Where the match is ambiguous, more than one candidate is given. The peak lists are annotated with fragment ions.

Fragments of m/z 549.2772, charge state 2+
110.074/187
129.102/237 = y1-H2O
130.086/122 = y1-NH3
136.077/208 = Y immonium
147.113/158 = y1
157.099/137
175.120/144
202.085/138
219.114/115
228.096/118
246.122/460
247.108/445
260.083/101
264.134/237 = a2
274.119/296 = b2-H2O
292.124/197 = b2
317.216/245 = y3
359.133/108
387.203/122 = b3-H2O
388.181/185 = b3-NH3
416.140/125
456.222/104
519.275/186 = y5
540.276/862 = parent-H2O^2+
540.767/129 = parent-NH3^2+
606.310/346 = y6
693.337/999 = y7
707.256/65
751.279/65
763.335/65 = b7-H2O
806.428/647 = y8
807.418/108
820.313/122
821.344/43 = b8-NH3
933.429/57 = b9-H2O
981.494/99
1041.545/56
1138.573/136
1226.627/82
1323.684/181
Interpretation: QYLSSSDGLK
Confidence: 75%
Not ruled out: QYISSSDGLK, probability 25%

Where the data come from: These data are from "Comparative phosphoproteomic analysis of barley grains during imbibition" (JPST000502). Embryos from imbibed half-grains were extracted in 8 M urea, digested with Lys-C and trypsin, and SDB-XC desalted. Phosphopeptides were enriched by HAMMOC titania tips and analysed by LC-MS/MS on a TripleTOF 5600. The sample: organism: Hordeum vulgare; strain: Golden Promise; material: embryo; extract: phosphopeptide enrichment (HAMMOC, titania). Cleaved with trypsin. Run on TripleTOF 5600.